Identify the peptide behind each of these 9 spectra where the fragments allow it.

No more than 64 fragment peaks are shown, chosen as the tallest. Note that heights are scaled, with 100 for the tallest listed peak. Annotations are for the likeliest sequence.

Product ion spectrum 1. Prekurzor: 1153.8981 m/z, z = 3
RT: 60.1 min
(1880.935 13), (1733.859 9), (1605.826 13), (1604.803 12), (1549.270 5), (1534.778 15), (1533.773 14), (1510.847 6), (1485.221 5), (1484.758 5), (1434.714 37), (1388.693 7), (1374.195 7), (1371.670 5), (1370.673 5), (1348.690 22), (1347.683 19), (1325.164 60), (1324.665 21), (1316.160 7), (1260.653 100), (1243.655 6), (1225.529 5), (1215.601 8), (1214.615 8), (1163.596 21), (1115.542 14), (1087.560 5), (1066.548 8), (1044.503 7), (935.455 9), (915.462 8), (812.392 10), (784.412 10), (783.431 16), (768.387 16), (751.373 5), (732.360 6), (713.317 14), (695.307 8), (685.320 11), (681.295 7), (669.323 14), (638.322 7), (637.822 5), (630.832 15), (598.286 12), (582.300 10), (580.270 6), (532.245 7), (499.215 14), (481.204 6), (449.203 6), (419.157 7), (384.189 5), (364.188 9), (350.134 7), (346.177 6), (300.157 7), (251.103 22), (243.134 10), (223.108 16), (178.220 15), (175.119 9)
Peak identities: y1 at 175.119 | y6 at 783.431 | y9 at 1066.548 | y10 at 1163.596 | y10^2 at 582.300 | y11 at 1260.653 | y11^2 at 630.832 | y12 at 1347.683 | y13 at 1434.714 | y14 at 1533.773 | y15 at 1604.803 | y16 at 1733.859 | y17 at 1880.935 | y25^2 at 1324.665 | y26^2 at 1374.195 | b2 at 251.103 | b3 at 364.188 | b6 at 713.317 | b7 at 812.392 | y25-17^2 at 1316.160 | b3-18 at 346.177 | b5-18 at 532.245 | b6-18 at 695.307 | a2 at 223.108 | a6 at 685.320 | internal IE at 243.134 | internal IEG at 300.157 | internal EGY at 350.134 | internal PSQA at 384.189 | internal EGYV at 449.203 | internal PSQAD at 499.215 | internal PSQADV at 598.286 | y25^2 M+1 at 1325.164 | y12 M+1 at 1348.690 | y14 M+1 at 1534.778
Top hit: SYIEGYVPSQADVAVFEAVSSPPPADLC(pam)HALR, 35%
Neutral mass: 3458.672 Da

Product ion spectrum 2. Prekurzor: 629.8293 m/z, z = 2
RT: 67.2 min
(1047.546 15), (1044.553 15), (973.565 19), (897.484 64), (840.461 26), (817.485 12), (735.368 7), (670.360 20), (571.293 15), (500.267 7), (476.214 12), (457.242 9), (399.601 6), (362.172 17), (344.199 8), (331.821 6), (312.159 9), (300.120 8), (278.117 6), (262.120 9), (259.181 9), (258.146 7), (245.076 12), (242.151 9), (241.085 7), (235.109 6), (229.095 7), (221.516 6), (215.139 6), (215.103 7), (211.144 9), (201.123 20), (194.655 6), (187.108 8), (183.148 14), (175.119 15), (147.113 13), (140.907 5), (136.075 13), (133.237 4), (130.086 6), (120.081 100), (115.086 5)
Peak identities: y1 at 147.113 | y3 at 457.242 | y4 at 571.293 | y5 at 670.360 | y7 at 840.461 | y8 at 897.484 | y9 at 1044.553 | b2 at 215.103 | b3 at 362.172 | b5 at 476.214 | y1-17 at 130.086 | a2 at 187.108 | internal FGG at 262.120 | imm(F) at 120.081 | imm(Y) at 136.075
Top hit: (fo)-SVFGGLVNYFK, 90%
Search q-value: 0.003
Source protein: Synaptosomal-associated protein 29 (SNAP29, O95721)
Neutral mass: 1257.644 Da
Order not fixed by the main ion series: S1-V2, Y9-F10

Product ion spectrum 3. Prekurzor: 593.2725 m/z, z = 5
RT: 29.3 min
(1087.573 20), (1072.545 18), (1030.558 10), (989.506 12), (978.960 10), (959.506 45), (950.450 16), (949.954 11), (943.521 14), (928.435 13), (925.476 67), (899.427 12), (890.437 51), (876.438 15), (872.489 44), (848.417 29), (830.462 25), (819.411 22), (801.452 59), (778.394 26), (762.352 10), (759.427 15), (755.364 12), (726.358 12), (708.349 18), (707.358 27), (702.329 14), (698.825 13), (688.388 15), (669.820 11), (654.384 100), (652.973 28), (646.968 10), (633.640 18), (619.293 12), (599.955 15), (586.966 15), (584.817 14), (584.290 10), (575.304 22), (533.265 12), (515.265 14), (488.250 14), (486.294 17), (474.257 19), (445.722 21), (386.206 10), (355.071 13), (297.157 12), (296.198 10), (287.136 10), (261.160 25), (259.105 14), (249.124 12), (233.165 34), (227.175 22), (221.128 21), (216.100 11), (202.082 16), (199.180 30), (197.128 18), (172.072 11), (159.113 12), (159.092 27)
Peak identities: y9 at 1072.545 | y11^2 at 669.820 | y12^2 at 726.358 | y14^2 at 819.411 | y15^2 at 899.427 | y15^3 at 599.955 | y16^2 at 949.954 | y16^3 at 633.640 | b2 at 202.082 | y4-17^2 at 249.124 | imm(W) at 159.092 | y16^2 M+1 at 950.450
Top hit: SNWE(cam)AGNTFTC(cam)SVLHEGLHNHHTEK, 25%; or (cam)-SNWEAGNTFTC(cam)SVLHEGLHNHHTEK, 5%
Neutral mass: 2961.326 Da

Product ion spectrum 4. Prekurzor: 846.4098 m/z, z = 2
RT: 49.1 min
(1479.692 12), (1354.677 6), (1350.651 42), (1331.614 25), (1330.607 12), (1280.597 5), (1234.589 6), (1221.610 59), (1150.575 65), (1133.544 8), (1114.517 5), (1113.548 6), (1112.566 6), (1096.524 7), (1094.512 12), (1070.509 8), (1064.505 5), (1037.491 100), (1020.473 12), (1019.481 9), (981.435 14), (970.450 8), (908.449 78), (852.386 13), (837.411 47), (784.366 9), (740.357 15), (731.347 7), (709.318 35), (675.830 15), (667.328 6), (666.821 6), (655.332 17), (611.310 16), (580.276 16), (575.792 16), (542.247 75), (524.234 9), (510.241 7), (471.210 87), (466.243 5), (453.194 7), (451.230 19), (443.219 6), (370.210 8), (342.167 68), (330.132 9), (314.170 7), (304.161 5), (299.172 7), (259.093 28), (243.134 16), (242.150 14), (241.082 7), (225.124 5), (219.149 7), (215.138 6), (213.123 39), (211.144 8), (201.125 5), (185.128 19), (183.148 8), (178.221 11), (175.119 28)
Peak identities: y1 at 175.119 | y2 at 304.161 | y3 at 451.230 | y4 at 580.276 | y5 at 709.318 | y6 at 837.411 | y7 at 908.449 | y8 at 1037.491 | y9 at 1150.575 | y9^2 at 575.792 | y10 at 1221.610 | y10^2 at 611.310 | y11 at 1350.651 | y11^2 at 675.830 | y12 at 1479.692 | y12^2 at 740.357 | b2 at 213.123 | b3 at 342.167 | b4 at 471.210 | b5 at 542.247 | b6 at 655.332 | b7 at 784.366 | y8-18 at 1019.481 | y8-17 at 1020.473 | y8-18^2 at 510.241 | y9-17 at 1133.544 | y11-18^2 at 666.821 | y12-18^2 at 731.347 | b4-18 at 453.194 | b5-18 at 524.234 | a2 at 185.128 | a3 at 314.170 | internal LE-28 at 215.138 | internal LE-18 at 225.124 | internal EE-18 at 241.082 | internal LE at 243.134 | internal EE at 259.093 | internal EEA at 330.132 | y11-18^2 M+1 at 667.328
Top hit: (fo)-ALEEALEAKEEFER, 90%
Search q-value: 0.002
Source protein: Myosin-10 (MYH10, P35580)
Neutral mass: 1690.805 Da
Order not fixed by the main ion series: A1-L2

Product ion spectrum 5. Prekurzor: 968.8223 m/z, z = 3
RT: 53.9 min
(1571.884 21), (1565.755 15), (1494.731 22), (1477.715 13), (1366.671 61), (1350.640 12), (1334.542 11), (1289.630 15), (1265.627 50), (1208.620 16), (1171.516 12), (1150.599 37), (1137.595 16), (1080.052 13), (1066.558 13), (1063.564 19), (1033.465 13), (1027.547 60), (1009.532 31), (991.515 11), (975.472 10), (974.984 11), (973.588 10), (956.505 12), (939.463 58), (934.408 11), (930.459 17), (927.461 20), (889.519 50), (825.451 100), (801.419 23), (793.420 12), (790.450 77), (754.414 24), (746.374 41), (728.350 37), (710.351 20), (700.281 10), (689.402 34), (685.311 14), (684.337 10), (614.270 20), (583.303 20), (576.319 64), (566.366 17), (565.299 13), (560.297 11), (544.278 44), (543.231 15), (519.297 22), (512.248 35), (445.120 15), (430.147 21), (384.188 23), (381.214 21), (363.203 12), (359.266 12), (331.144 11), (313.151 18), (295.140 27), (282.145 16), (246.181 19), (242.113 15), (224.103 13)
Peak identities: y2 at 246.181 | y3 at 359.266 | y4 at 519.297 | y5 at 576.319 | y6 at 689.402 | y7 at 790.450 | y8 at 889.519 | y11 at 1265.627 | y12 at 1366.671 | y13 at 1494.731 | y14 at 1565.755 | y18^2 at 939.463 | y19^2 at 974.984 | y21^2 at 1080.052 | b7 at 746.374 | b9 at 956.505 | b10 at 1027.547 | y13-17 at 1477.715 | y18-18^2 at 930.459 | b3-18 at 282.145 | b6-18 at 565.299 | b10-18 at 1009.532 | internal PGS-18 at 224.103 | internal PGS at 242.113 | internal APGS at 313.151 | internal LGC(cam) at 331.144 | internal PPSV at 381.214 | internal PGSAA at 384.188 | internal PGSAAQ at 512.248 | internal PPSVY at 544.278
Top hit: TTPPSVYPLAPGSAAQTNS(fo)M(ox)VTLGC(cam)LVK, 85%
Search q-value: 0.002
Neutral mass: 2903.445 Da
Order not fixed by the main ion series: T1-Y7, P8-L9, P11-A14, N18-M20, V27-K28

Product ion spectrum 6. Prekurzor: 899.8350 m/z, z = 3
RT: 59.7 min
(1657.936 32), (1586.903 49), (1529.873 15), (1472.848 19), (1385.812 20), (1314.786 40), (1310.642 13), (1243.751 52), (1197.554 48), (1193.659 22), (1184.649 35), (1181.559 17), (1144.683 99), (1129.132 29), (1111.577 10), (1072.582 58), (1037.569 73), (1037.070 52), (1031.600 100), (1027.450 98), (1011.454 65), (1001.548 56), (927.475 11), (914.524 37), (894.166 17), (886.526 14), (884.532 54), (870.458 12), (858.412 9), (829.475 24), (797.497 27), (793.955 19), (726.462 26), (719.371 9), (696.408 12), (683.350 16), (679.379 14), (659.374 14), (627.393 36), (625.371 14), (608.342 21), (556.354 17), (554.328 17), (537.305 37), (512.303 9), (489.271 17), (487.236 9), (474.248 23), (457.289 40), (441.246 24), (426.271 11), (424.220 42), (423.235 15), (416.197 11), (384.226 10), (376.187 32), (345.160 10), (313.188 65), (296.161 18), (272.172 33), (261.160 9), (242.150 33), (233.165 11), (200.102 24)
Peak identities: y2 at 272.172 | y4 at 457.289 | y5 at 556.354 | y6 at 627.393 | y7 at 726.462 | y8 at 797.497 | y9 at 884.532 | y10 at 1031.600 | y11 at 1144.683 | y12 at 1243.751 | y13 at 1314.786 | y14 at 1385.812 | y15 at 1472.848 | y16 at 1529.873 | y17 at 1586.903 | y17^2 at 793.955 | y18 at 1657.936 | y18^2 at 829.475 | y20^2 at 914.524 | y21^2 at 1001.548 | y22^2 at 1037.070 | y23^2 at 1072.582 | y24^2 at 1129.132 | b2 at 200.102 | b3 at 313.188 | b4 at 441.246 | b5 at 554.328 | b6 at 625.371 | b7 at 696.408 | b8 at 870.458 | b9 at 927.475 | b11 at 1111.577 | y25-17^2 at 1184.649 | b3-17 at 296.161 | b4-18 at 423.235 | b4-17 at 424.220 | b5-17 at 537.305 | b6-17 at 608.342 | b7-17 at 679.379 | parent-17^3 at 894.166 | internal LF-28 at 233.165 | internal LQ at 242.150 | internal LF at 261.160 | internal C(pam)GL at 345.160 | internal QLAA at 384.226 | internal AC(pam)GL at 416.197 | internal ALQL at 426.271 | y22^2 M+1 at 1037.569
Top hit: QALQLAAC(pam)GLAGGSAAVLFSAVAVGKPR, 90%
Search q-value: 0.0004
Source protein: Serine/threonine-protein phosphatase PGAM5, mitochondrial (PGAM5, Q96HS1)
Neutral mass: 2696.483 Da
Order not fixed by the main ion series: Q1-A2, G25-K26, P27-R28

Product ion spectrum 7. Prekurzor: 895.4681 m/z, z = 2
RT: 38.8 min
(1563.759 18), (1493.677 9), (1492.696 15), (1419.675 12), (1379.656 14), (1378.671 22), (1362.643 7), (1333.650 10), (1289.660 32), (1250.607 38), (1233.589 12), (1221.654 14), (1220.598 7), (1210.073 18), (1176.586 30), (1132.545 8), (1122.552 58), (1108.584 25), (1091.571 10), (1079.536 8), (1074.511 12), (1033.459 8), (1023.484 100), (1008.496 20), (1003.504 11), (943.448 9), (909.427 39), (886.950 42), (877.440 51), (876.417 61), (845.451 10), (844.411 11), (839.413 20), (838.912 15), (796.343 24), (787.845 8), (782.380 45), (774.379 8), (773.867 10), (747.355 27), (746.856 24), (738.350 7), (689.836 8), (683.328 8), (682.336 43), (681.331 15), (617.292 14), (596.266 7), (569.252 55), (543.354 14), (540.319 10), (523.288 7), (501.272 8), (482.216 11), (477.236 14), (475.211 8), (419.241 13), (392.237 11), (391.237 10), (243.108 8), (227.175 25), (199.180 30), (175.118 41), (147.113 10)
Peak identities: y1 at 175.118 | y3 at 482.216 | y4 at 569.252 | y5 at 682.336 | y6 at 876.417 | y7 at 1023.484 | y8 at 1122.552 | y9 at 1250.607 | y10 at 1378.671 | y10^2 at 689.836 | y11 at 1492.696 | y11^2 at 746.856 | y12 at 1563.759 | y12^2 at 782.380 | y13^2 at 838.912 | b2 at 227.175 | b5 at 540.319 | b9 at 1108.584 | b10 at 1221.654 | y9-17 at 1233.589 | y9-17^2 at 617.292 | y10-17^2 at 681.331 | y11-17^2 at 738.350 | y12-17^2 at 773.867 | b5-17 at 523.288 | b9-17 at 1091.571 | a2 at 199.180 | parent-17^2 at 886.950 | internal NQ at 243.108 | y11^2 M+1 at 747.355 | y13^2 M+1 at 839.413
Top hit: LLANQQVFH(cam)ISC(cam)FR, 90%
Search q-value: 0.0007
Source protein: LIM domain and actin-binding protein 1 (LIMA1, Q9UHB6)
Neutral mass: 1788.922 Da
Order not fixed by the main ion series: C12-F13

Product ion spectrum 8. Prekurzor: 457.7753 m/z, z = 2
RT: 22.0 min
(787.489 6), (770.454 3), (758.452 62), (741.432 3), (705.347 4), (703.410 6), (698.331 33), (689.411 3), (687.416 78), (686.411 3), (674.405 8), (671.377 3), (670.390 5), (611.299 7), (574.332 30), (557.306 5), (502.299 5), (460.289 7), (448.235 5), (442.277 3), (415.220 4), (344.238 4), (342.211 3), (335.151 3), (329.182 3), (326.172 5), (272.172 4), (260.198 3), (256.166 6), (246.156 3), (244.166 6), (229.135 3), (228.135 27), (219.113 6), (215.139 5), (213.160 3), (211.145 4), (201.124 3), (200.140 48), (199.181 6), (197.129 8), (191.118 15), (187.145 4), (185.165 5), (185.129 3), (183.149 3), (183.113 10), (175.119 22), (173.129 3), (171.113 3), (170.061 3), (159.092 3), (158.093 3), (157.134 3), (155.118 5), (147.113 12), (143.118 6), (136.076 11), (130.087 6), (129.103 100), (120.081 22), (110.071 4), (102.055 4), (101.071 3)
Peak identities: y1 at 175.119 | y2 at 246.156 | y4 at 460.289 | y5 at 574.332 | y6 at 687.416 | y7 at 758.452 | b2 at 228.135 | y1-17 at 158.093 | y3-17 at 342.211 | y4-18 at 442.277 | y5-17 at 557.306 | y6-17 at 670.390 | y7-17 at 741.432 | a1 at 129.103 | a2 at 200.140 | internal AL-28 at 157.134 | internal AL at 185.129 | internal TL-28 at 187.145 | internal TL-18 at 197.129 | internal TL at 215.139 | internal LNT at 329.182
Top hit: (cam)-VALNTLAR, 85%
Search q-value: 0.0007
Source protein: Nicotinate-nucleotide pyrophosphorylase [carboxylating] (QPRT, Q15274)
Neutral mass: 913.536 Da
Order not fixed by the main ion series: T5-L6

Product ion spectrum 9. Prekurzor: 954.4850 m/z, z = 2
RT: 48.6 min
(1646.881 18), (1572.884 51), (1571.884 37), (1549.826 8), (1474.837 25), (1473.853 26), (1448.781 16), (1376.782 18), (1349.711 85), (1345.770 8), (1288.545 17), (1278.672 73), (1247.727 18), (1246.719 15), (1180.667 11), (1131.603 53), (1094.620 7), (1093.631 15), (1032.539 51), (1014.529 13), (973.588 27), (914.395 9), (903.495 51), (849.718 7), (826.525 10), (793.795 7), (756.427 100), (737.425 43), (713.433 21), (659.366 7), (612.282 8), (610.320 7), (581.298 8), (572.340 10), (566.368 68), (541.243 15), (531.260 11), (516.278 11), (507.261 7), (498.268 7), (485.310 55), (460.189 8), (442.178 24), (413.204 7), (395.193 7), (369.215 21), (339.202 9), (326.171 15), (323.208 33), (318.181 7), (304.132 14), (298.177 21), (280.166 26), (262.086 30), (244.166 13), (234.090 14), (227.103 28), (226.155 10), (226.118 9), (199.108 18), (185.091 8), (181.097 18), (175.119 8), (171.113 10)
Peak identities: y4 at 485.310 | y5 at 572.340 | y7 at 756.427 | y8 at 903.495 | y9 at 1032.539 | y10 at 1131.603 | y11 at 1278.672 | y12 at 1349.711 | y13 at 1448.781 | y14 at 1549.826 | y15 at 1646.881 | b2 at 262.086 | b4 at 460.189 | y9-18 at 1014.529 | b4-18 at 442.178 | b5-18 at 541.243 | b6-18 at 612.282 | a2 at 234.090 | internal VA at 171.113 | internal PT-18 at 181.097 | internal SP at 185.091 | internal PT at 199.108 | internal PQ at 226.118 | internal PTV-18 at 280.166 | internal PTV at 298.177 | internal VAF at 318.181 | internal PQL at 339.202 | internal PTVA at 369.215 | internal PSSPQL at 610.320
Top hit: C(pam)SPTVAFVEFPSSPQLK, 75%
Neutral mass: 1906.955 Da

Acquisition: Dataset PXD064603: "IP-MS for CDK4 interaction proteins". This sample is of Homo sapiens origin. Flag immunoprecipitation-mass spectrometry was used to find proteins that interact with CDK4, seeking deubiquitinases that control CDK4 stability. HEK-293T cells were transfected with Flag-tagged CDK4 or an empty Flag vector and the anti-Flag pull-downs were compared. The sample: strain: HEK-293T; material: cells; genotype: Flag-CDK4 overexpression; treatment: anti-Flag immunoprecipitation; time: 48 h after transfection; extract: Flag M2-agarose pull-down, SDS-PAGE. Proteolysis was carried out with trypsin. Instrument: Orbitrap Fusion Lumos (fragmentation by HCD).